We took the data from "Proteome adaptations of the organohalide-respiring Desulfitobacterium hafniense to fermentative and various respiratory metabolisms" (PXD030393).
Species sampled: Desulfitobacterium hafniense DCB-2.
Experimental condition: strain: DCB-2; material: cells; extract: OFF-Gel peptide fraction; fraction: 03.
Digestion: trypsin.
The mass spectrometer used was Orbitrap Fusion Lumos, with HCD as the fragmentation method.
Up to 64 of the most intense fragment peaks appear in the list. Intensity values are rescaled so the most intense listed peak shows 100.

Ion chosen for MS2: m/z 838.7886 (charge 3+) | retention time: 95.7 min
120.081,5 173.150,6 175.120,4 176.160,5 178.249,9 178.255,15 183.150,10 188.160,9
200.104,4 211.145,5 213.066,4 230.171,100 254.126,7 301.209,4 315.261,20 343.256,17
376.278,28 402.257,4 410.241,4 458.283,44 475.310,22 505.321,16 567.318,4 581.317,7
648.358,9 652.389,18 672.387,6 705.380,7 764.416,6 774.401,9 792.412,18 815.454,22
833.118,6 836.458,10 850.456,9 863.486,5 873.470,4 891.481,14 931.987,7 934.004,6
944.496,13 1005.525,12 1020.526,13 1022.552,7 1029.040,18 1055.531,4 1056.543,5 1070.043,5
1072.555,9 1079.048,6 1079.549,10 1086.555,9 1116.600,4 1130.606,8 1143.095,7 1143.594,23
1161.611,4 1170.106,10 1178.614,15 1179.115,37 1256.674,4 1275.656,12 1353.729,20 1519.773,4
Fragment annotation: 376.278 -> y1+; 505.321 -> y2+; 652.389 -> y3+; 815.454 -> y4+; 944.496 -> y5+; 1072.555 -> y6+; 1143.594 -> y7+; 1256.674 -> y8+; 1353.729 -> y9+; 934.004 -> y14++; 1029.040 -> y15++; 1086.555 -> y16++; 343.256 -> b1+; 458.283 -> b2+; 648.358 -> b3+; 705.380 -> b4+; 792.412 -> b5+; 891.481 -> b6+; 1005.525 -> b7+; 581.317 -> b8++; 850.456 -> b13++; 931.987 -> b14++; 1070.043 -> b16++; 1055.531 -> y6-NH3+; 1020.526 -> y15-NH3++; 774.401 -> b5-H2O+; 873.470 -> b6-H2O+; 315.261 -> a1+; 764.416 -> a5+; 863.486 -> a6+; 833.118 -> p-NH3+++; 183.150 -> int(PI-CO); 200.104 -> int(AQ); 211.145 -> int(PI); 410.241 -> int(PIAQ); 120.081 -> imm. F; 230.171 -> intact tag; 1056.543 -> y6-NH3+ 13C
Plausible peptides:
- (+229.16)-IDW(+3.99)GSVNRPIAQEYFEK(+229.16) - 0.90
Calculated mass: 2513.3320 Da
Share of listed intensity explained: 70%
Backbone bonds with an ion: 16 of 16
Protein match: Phosphoenolpyruvate carboxykinase (ATP) (pckA, B8FZX0)
Taxon: Desulfitobacterium hafniense
Residues whose order the peaks leave open: none